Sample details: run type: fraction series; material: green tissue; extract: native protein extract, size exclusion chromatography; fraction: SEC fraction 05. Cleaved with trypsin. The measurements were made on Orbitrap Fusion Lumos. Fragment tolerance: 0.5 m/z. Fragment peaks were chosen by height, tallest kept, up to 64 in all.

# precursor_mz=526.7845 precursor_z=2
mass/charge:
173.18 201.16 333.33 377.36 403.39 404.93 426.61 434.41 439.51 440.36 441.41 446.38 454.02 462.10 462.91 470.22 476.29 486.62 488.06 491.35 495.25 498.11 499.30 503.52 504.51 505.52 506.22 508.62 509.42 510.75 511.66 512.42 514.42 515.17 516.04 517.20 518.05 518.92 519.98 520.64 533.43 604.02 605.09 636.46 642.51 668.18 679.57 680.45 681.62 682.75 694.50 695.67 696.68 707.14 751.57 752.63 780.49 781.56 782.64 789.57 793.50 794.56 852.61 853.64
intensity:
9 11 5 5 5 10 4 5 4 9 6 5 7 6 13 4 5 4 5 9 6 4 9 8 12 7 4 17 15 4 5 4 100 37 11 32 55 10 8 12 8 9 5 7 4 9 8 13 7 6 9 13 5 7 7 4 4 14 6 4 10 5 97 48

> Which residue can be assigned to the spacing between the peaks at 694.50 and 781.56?
A difference of 87.06 is observed; it matches serine (S), residue mass 87.03.

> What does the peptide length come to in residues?
Residues: 10.

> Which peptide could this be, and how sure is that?
TVASFTGEIK
Conf.: 98%

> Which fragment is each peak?
446.38 y4 | 694.50 y6 | 781.56 y7 | 852.61 y8 | 201.16 b2 | 793.50 b8 | 173.18 a2 | 636.46 a7 | 518.05 parent-H2O^2 | 782.64 y7 13C | 794.56 b8 13C | 853.64 y8 13C

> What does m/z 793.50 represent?
The ion b8 gives the peak at m/z 793.50; it corresponds to the first 8 residues (TVASFTGE), charge 1+.

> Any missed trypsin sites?
None were missed.

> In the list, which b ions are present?
b2 and b8.

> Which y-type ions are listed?
y4, y6, y7 and y8.